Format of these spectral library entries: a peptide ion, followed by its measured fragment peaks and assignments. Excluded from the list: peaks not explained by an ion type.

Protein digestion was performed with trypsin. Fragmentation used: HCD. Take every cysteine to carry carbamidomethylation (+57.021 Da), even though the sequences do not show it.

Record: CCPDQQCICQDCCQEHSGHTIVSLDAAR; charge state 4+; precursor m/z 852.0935
1) (175.118 35) y_1
2) (213.087 25) int PD
3) (289.096 23) int QC
4) (293.073 21) a_2
5) (317.192 58) y_3
6) (321.068 100) b_2
7) (341.144 38) int PDQ
8) (432.220 18) y_4
9) (469.203 28) int PDQQ
10) (629.235 15) int PDQQC
11) (632.339 57) y_6
12) (682.354 19) y_13^2
13) (731.403 64) y_7
14) (789.262 24) b_6
15) (844.487 34) y_8
16) (847.593 15) precursor-H2O^4
17) (847.836 33) precursor-NH3^4
18) (848.095 42) precursor-NH3^4+i
19) (945.536 28) y_9
20) (970.938 22) y_17^2
21) (1028.447 38) y_18^2
22) (1029.104 71) y_26^3
23) (1083.966 20) y_19-NH3^2
24) (1139.616 23) y_11
25) (1172.494 41) y_20^2
26) (1226.649 28) y_12
27) (1363.705 15) y_13
Confidence in the match: near certain